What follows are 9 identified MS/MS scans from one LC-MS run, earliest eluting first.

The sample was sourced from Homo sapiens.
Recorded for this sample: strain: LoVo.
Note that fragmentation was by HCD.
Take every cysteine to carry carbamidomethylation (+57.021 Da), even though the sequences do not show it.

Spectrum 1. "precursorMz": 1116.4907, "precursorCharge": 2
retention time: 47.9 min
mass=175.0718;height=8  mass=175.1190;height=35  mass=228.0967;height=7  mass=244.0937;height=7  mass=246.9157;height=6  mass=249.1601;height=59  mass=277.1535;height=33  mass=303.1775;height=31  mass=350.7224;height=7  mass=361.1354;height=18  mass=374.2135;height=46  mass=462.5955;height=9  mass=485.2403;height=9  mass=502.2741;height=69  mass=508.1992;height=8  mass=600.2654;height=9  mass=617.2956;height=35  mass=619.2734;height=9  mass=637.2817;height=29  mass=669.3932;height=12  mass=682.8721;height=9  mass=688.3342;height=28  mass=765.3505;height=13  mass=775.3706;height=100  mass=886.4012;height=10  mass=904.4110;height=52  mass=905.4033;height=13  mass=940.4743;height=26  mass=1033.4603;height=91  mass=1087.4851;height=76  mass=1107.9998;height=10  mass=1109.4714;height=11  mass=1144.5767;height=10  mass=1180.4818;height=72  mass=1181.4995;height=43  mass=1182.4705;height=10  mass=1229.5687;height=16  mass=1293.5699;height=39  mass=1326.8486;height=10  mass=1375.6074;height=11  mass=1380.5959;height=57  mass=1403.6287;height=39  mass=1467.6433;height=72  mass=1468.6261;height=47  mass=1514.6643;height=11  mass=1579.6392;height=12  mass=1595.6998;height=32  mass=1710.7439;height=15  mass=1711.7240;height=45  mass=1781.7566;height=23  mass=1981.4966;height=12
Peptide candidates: {"LYSSADQSSLM(ox)EESADQAQR": "99%"}
Molecular formula: C89H142N26O39S
Intensity explained: 73%
Neutral mass: 2230.967 Da
Matched peaks: 775.3706 y_7 | 1033.4603 y_9 | 1467.6433 y_13 | 1180.4818 y_10 | 502.2741 y_4 | 249.1601 a_2 | 1380.5959 y_12 | 904.4110 y_8 | 374.2135 y_3 | 1181.4995 b_11-H2O | 1293.5699 y_11 | 175.1190 y_1 | 617.2956 y_5 | 277.1535 b_2 | 1595.6998 y_14 | 303.1775 y_2 | 637.2817 b_6 | 688.3342 y_6 | 1781.7566 y_16 | 361.1354 int(SSAD) | 1229.5687 y_11-CH4SO | 1710.7439 y_15 | 765.3505 b_7 | 886.4012 y_8-H2O | 619.2734 b_6-H2O | 485.2403 y_4-NH3 | 600.2654 y_5-NH3 | 175.0718 int(SS) | 244.0937 int(DQ)

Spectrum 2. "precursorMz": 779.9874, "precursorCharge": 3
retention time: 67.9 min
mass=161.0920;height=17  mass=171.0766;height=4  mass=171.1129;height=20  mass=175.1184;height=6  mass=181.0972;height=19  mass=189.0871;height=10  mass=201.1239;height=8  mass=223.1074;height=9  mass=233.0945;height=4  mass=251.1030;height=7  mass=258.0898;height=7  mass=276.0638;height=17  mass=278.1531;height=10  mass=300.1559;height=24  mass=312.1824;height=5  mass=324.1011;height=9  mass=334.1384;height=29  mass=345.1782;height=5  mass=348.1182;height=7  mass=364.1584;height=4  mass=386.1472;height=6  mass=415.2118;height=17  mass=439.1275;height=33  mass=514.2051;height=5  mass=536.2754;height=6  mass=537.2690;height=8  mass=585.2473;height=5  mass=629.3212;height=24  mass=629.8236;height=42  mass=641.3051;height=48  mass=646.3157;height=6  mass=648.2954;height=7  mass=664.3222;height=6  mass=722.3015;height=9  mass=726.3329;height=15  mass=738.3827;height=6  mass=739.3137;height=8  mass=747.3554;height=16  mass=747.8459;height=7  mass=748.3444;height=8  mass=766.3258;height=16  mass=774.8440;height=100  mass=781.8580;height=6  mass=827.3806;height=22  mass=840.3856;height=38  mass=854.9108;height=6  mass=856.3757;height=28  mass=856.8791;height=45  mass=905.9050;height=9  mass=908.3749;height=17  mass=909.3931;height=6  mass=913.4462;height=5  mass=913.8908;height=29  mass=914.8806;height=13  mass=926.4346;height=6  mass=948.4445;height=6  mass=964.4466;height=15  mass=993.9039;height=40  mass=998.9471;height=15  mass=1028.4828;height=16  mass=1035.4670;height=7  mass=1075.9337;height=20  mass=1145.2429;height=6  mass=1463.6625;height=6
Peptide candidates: {"TSYCDYPCQQAHWPEHMK": "99%"}
Molecular formula: C101H140N28O31S3
Intensity explained: 55%
Neutral mass: 2336.940 Da
Matched peaks: 774.8440 y_12^2 | 641.3051 y_5 | 856.8791 y_13^2 13C | 993.9039 y_15^2 | 439.1275 int(YCD) | 334.1384 b_3-H2O | 913.8908 y_14^2 | 856.3757 y_13^2 | 827.3806 y_6 | 415.2118 y_3 | 161.0920 a_2 | 276.0638 int(CD) | 766.3258 y_12-NH3^2 | 964.4466 y_7 | 278.1531 y_2 | 189.0871 b_2 | 223.1074 int(SY-CO) | 324.1011 int(YC) | 722.3015 int(PCQQAH) | 251.1030 int(SY) | 258.0898 int(PC) | 386.1472 int(PCQ) | 514.2051 int(PCQQ) | 585.2473 int(PCQQA) | 364.1584 int(PEH) | 171.0766 b_2-H2O

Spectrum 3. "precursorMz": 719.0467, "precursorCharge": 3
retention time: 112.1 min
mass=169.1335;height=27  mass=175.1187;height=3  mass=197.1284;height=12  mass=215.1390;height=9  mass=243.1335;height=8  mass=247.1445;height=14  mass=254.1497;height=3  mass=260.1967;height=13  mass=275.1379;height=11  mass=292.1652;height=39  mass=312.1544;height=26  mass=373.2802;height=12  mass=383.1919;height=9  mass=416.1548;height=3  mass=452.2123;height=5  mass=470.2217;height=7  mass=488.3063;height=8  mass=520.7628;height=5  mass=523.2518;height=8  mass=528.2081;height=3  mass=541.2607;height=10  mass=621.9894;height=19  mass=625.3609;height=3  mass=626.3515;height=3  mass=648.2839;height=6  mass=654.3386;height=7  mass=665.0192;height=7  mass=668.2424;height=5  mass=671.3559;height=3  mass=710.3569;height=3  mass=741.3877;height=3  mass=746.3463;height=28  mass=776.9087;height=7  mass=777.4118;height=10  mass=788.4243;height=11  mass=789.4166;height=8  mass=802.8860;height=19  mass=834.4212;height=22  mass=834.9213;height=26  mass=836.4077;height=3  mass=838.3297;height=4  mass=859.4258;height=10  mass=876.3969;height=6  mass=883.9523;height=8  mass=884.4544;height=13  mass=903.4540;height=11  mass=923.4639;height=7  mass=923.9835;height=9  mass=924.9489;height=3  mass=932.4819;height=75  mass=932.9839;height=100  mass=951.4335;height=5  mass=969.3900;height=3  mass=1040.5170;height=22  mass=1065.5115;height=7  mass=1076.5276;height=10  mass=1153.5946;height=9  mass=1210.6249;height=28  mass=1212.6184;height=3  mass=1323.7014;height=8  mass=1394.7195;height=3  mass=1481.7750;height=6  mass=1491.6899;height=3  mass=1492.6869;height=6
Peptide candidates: {"YKPVDASALGLHDYHDIIK": "99%"}
Molecular formula: C99H151N25O29
Intensity explained: 73%
Neutral mass: 2154.118 Da
Matched peaks: 932.9839 y_17^2 13C | 932.4819 y_17^2 | 292.1652 b_2 | 1210.6249 y_10 | 169.1335 int(PV-CO) | 834.9213 b_15^2 13C | 312.1544 int(PVD) | 834.4212 b_15^2 | 1040.5170 y_8 | 621.9894 y_17^3 | 884.4544 y_16^2 13C | 260.1967 y_2 | 197.1284 int(PV) | 373.2802 y_3 | 788.4243 y_6 | 275.1379 b_2-NH3 | 903.4540 y_7 | 777.4118 y_14^2 13C | 541.2607 int(PVDASA) | 1153.5946 y_9 | 383.1919 int(PVDA) | 1323.7014 y_11 | 883.9523 y_16^2 | 488.3063 y_4 | 923.4639 y_17-H2O^2 | 776.9087 y_14^2 | 470.2217 int(PVDAS) | 1481.7750 y_13 | 520.7628 y_8^2 | 741.3877 y_13^2 | 625.3609 y_5 | 1394.7195 y_12 | 416.1548 int(HDY)

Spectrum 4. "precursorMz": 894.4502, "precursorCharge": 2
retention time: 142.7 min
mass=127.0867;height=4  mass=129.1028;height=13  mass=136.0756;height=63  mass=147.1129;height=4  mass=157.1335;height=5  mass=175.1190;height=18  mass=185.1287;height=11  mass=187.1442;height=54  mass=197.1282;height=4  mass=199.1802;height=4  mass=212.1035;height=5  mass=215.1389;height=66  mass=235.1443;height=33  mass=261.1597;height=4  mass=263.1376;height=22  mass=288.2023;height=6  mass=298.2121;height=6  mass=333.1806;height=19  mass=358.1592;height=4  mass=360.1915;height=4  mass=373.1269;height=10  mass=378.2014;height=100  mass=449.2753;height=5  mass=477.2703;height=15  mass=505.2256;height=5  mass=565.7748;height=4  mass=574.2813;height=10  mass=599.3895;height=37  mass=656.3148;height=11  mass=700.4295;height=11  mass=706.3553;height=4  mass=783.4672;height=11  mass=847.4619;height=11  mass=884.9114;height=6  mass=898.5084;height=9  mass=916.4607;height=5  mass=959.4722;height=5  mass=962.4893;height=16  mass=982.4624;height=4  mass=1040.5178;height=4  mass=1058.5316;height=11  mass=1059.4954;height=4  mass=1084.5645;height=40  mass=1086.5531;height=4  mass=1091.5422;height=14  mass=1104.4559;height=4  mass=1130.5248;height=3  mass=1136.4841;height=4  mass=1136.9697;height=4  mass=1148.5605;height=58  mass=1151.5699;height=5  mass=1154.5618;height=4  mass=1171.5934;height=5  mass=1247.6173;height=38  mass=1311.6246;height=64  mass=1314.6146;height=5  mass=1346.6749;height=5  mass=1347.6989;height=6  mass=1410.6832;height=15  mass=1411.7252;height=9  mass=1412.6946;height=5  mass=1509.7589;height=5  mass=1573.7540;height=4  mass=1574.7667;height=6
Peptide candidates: {"TLYVYGEDM(ox)TPTLLR": "99%"}
Molecular formula: C80H126N18O26S
Intensity explained: 77%
Neutral mass: 1786.886 Da
Matched peaks: 378.2014 b_3 | 215.1389 b_2 | 1311.6246 y_11 | 136.0756 Imm-Y | 1148.5605 y_10 | 187.1442 a_2 | 1084.5645 y_10-CH4SO | 1247.6173 y_11-CH4SO | 599.3895 y_5 | 235.1443 int(YV-CO) | 263.1376 int(YV) | 175.1190 y_1 | 962.4893 y_8 | 1410.6832 y_12 | 477.2703 b_4 | 1091.5422 y_9 | 700.4295 y_6 | 847.4619 y_7 | 783.4672 y_7-CH4SO | 656.3148 y_11^2 | 288.2023 y_2 | 1574.7667 y_13 13C | 449.2753 a_4 | 1509.7589 y_13-CH4SO | 1573.7540 y_13 | 565.7748 y_10-H2O^2 | 360.1915 b_3-H2O | 197.1282 b_2-H2O

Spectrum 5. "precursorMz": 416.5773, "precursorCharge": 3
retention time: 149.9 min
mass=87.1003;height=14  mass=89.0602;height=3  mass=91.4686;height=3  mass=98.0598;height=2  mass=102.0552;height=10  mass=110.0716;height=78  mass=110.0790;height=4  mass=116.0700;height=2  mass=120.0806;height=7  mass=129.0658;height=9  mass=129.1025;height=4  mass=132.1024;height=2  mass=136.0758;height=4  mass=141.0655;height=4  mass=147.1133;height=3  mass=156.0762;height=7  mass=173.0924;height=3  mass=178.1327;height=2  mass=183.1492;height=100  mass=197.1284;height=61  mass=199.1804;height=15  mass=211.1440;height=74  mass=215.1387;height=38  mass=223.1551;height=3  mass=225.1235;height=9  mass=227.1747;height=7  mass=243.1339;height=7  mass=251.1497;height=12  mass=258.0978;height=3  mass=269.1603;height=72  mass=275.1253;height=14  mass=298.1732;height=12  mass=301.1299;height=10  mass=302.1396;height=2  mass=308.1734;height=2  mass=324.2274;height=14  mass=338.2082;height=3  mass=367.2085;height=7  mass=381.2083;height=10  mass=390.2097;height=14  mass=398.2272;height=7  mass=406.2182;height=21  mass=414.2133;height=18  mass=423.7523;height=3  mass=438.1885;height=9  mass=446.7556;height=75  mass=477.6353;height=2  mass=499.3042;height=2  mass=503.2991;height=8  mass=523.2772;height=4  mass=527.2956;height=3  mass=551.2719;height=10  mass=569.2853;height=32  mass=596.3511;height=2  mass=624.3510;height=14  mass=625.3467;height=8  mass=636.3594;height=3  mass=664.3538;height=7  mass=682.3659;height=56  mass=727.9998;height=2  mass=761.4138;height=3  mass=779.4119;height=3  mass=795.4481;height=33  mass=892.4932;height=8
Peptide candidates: {"ELLPLIYHHL": "99%"}
Molecular formula: C61H94N14O14
Intensity explained: 79%
Neutral mass: 1246.710 Da
Matched peaks: 183.1492 int(LP-CO) | 110.0716 Imm-H | 446.7556 y_7^2 | 211.1440 int(LP) | 269.1603 y_2 | 682.3659 y_5 | 215.1387 a_2 | 795.4481 y_6 | 569.2853 y_4 | 406.2182 y_3 | 414.2133 int(IYH) | 199.1804 int(LL-CO) | 624.3510 int(PLIYH) | 275.1253 int(HH) | 324.2274 int(LLP) | 251.1497 y_2-H2O | 298.1732 y_7^3 | 301.1299 int(YH) | 551.2719 y_4-H2O | 102.0552 a_1 | 438.1885 int(YHH) | 225.1235 b_2-H2O | 503.2991 y_8^2 | 892.4932 y_7 | 243.1339 b_2 | 227.1747 int(LL) | 398.2272 y_6^2 | 136.0758 Imm-Y | 527.2956 int(LIYH) | 338.2082 b_3-H2O | 132.1024 y_1

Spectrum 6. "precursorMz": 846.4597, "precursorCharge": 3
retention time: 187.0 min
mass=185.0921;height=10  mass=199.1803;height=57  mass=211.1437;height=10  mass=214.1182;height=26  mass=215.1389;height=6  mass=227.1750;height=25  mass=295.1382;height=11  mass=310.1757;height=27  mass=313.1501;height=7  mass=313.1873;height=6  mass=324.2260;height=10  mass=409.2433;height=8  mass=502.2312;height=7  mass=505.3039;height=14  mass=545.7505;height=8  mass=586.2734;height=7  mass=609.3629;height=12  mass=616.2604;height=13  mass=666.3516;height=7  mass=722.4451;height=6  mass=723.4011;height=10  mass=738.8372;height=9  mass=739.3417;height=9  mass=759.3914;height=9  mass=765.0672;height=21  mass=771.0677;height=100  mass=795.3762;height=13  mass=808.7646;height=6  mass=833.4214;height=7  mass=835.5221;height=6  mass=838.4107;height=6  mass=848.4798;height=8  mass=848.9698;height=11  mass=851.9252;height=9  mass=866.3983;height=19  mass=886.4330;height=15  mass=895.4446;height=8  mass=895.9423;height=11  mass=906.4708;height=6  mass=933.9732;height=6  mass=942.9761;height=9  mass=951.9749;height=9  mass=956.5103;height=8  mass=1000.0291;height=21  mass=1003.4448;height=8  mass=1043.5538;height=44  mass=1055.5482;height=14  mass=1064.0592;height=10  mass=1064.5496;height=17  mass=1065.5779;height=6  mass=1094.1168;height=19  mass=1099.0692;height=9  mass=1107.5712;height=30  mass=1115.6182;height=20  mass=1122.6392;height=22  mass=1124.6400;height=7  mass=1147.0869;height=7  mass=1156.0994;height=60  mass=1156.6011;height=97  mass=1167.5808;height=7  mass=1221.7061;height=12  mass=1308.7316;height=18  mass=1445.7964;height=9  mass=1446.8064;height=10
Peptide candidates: {"ILPSQSTDLHHSVGTELLSLVYK": "99%"}
Molecular formula: C114H185N29O36
Intensity explained: 63%
Neutral mass: 2536.357 Da
Matched peaks: 771.0677 y_21^3 | 1156.6011 y_21^2 13C | 1156.0994 y_21^2 | 199.1803 a_2 | 1107.5712 y_20^2 | 310.1757 y_2 | 227.1750 b_2 | 1122.6392 y_10 | 1000.0291 y_18^2 | 1308.7316 y_12 | 1055.5482 y_19-NH3^2 | 505.3039 y_4-NH3 | 616.2604 int(PSQSTD) | 609.3629 y_5 | 1221.7061 y_11 | 295.1382 int(PSQ-H2O) | 1064.0592 y_19^2 | 324.2260 b_3 | 1446.8064 y_13 13C | 723.4011 y_13^2 | 851.9252 b_16^2 | 1445.7964 y_13 | 1099.0692 y_20-NH3^2 | 848.4798 y_15^2 | 409.2433 y_3 | 956.5103 y_17^2 | 1147.0869 y_21-H2O^2 | 313.1501 int(PSQ) | 835.5221 y_7 | 722.4451 y_6 | 808.7646 y_22^3

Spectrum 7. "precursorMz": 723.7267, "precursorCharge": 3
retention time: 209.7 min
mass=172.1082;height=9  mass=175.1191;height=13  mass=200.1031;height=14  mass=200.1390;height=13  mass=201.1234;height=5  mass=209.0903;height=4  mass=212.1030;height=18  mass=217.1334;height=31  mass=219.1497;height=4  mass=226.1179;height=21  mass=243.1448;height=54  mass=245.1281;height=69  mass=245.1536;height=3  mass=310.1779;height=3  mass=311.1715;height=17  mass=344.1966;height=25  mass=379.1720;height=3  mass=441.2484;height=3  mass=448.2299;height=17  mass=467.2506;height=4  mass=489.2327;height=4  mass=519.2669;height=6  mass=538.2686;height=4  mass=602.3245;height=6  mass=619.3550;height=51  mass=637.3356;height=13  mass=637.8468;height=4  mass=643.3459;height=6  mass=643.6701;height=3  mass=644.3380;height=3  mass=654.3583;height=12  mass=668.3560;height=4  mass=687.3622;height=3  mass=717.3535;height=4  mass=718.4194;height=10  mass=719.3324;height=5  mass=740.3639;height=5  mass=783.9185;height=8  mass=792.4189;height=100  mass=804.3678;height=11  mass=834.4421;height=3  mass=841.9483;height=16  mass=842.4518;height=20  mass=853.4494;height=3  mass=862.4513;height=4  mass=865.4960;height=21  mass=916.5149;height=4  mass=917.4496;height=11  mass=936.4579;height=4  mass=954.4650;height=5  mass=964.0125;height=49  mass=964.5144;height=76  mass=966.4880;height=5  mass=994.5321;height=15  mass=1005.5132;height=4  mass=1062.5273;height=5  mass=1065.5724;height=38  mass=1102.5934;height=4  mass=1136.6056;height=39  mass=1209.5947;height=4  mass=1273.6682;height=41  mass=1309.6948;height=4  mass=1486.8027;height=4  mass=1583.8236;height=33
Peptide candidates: {"(carb)-AKPFVPNVHAAEFVPSFLR": "95%"}
Molecular formula: C103H153N27O25
Intensity explained: 81%
Neutral mass: 2168.158 Da
Matched peaks: 792.4189 y_14^2 | 964.5144 y_17^2 13C | 245.1281 int(PF) | 243.1448 b_2 | 619.3550 y_5 | 964.0125 y_17^2 | 1273.6682 y_11 | 1136.6056 y_10 | 1065.5724 y_9 | 1583.8236 y_14 | 217.1334 int(PF-CO) | 344.1966 int(PFV) | 865.4960 y_7 | 226.1179 b_2-NH3 | 842.4518 y_15^2 13C | 212.1030 int(PN) | 448.2299 int(PNVH) | 311.1715 int(VPN) | 841.9483 y_15^2 | 994.5321 y_8 | 175.1191 y_1 | 637.3356 y_11^2 | 654.3583 int(PFVPNV) | 718.4194 y_6 | 519.2669 int(PNVHA) | 602.3245 y_5-NH3 | 310.1779 y_5^2 | 441.2484 int(PFVP)

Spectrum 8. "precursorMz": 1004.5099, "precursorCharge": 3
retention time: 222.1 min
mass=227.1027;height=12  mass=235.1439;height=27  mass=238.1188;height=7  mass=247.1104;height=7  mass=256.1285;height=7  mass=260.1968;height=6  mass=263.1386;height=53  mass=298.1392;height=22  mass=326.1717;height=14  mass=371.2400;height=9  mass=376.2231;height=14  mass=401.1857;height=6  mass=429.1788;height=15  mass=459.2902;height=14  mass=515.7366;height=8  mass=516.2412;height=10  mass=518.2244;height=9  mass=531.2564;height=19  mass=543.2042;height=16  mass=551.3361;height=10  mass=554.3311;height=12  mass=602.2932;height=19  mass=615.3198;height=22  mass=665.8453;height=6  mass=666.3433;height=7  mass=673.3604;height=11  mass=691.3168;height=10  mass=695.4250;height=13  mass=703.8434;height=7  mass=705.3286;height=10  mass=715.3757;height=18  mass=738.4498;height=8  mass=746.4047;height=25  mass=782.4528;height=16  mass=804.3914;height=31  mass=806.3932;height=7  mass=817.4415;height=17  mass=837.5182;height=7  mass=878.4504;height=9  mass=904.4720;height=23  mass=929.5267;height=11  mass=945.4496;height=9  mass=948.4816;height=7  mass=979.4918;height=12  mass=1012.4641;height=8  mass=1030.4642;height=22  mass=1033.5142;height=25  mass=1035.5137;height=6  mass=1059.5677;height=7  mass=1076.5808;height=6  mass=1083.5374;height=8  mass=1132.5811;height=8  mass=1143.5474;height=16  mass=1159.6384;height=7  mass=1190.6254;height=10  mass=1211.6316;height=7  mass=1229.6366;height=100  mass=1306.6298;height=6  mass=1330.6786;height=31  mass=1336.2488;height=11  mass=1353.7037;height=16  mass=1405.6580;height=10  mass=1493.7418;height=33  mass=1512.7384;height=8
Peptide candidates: {"VYLPEAMPASFQAIYTPVESAGTEAQIK": "99%"}
Molecular formula: C137H211N31O43S
Intensity explained: 61%
Neutral mass: 3010.508 Da
Matched peaks: 1229.6366 y_12 | 263.1386 b_2 | 1493.7418 y_14 | 1330.6786 y_13 | 804.3914 b_7 | 235.1439 a_2 | 746.4047 y_7 | 1033.5142 y_10 | 904.4720 y_9 | 615.3198 y_12^2 | 298.1392 int(PEA) | 602.2932 int(PASFQA) | 531.2564 int(PASFQ) | 817.4415 y_8 | 429.1788 int(PEAM) | 376.2231 b_3 | 459.2902 y_4 | 326.1717 int(PVE) | 227.1027 int(PE) | 673.3604 b_6 | 1132.5811 y_11 | 256.1285 int(PAS) | 238.1188 int(PAS-H2O) | 666.3433 y_13^2 13C | 1211.6316 y_12-H2O | 260.1968 y_2 | 665.8453 y_13^2

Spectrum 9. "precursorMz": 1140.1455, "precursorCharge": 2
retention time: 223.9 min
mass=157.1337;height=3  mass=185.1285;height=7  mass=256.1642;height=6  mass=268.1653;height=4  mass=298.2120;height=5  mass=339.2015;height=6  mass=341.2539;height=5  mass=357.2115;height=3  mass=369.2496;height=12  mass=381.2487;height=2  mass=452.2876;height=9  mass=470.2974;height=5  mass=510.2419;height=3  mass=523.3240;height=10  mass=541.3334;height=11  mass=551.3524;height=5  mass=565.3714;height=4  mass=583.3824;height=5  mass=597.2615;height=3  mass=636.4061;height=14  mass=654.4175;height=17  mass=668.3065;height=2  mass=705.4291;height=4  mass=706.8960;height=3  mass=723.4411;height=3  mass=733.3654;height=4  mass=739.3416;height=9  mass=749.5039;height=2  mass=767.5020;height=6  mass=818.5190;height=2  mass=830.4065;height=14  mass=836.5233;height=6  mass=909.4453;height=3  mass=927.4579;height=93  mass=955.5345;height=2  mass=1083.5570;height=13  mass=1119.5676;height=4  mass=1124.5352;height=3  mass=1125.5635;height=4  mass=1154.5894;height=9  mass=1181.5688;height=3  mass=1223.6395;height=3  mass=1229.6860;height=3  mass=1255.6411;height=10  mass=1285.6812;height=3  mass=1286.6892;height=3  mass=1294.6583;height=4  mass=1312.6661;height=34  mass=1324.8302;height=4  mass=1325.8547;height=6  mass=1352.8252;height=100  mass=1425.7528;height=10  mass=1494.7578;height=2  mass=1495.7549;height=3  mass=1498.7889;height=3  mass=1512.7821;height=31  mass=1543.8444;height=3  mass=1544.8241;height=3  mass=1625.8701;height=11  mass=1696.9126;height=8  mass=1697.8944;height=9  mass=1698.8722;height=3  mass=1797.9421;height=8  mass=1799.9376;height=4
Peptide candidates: {"IALALTAISLGTARPPPSMSAAGL": "99%"}
Molecular formula: C101H175N27O30S
Intensity explained: 76%
Neutral mass: 2278.276 Da
Matched peaks: 1352.8252 b_14 | 927.4579 y_10 | 1312.6661 y_14 | 1512.7821 y_16 | 654.4175 b_7 | 830.4065 y_9 | 636.4061 b_7-H2O | 1083.5570 y_11 | 369.2496 b_4 | 1625.8701 y_17 | 1255.6411 y_13 | 1425.7528 y_15 | 1154.5894 y_12 | 1797.9421 y_19 | 1696.9126 y_18 | 185.1285 b_2 | 836.5233 b_9-H2O | 767.5020 b_8 | 256.1642 int(ALA) | 298.2120 b_3 | 341.2539 a_4 | 583.3824 b_6 | 1324.8302 a_14 | 565.3714 b_6-H2O | 1294.6583 y_14-H2O | 909.4453 y_10-H2O | 157.1337 a_2 | 1495.7549 y_16-NH3 | 357.2115 int(ALTA) | 1494.7578 y_16-H2O